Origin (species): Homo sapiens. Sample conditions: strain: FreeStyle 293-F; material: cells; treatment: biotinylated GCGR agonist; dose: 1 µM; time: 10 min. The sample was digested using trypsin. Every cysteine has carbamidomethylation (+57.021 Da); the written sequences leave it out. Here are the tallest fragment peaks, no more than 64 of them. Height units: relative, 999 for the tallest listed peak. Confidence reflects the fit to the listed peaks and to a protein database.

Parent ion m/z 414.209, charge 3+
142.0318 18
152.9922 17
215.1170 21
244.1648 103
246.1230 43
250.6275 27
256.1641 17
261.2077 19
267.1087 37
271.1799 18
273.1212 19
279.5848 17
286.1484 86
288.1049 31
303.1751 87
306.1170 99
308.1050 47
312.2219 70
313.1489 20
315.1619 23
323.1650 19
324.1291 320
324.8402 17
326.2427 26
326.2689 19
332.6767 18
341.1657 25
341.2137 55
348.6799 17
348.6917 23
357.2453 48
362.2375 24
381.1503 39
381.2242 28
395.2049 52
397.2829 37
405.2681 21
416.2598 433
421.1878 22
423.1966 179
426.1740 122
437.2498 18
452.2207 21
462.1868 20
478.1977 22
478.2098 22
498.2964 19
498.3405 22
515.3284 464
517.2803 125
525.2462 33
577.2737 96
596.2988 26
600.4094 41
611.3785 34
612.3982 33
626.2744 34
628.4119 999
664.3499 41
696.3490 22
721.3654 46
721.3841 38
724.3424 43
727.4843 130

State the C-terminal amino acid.
K, lysine.

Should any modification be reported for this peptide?
No.

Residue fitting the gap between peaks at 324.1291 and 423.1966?
With a residue mass of 99.0684, valine (V) matches the gap of 99.0675.

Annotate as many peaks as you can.
m/z 324.1291: b3+
m/z 423.1966: b4+
m/z 517.2803: y4+
m/z 244.1648: y2+
m/z 306.1170: b3-H2O+
m/z 577.2737: b6+
m/z 395.2049: a4+
m/z 357.2453: y3+
m/z 721.3654: y6+
m/z 724.3424: b7+
m/z 664.3499: y5+
m/z 250.6275: y4-NH3++
m/z 696.3490: a7+
m/z 478.2098: int(GFCL)
m/z 421.1878: int(FCL)
m/z 332.6767: y5++

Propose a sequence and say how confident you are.
GEHVPGFCLPK
Assignment confidence: 0.99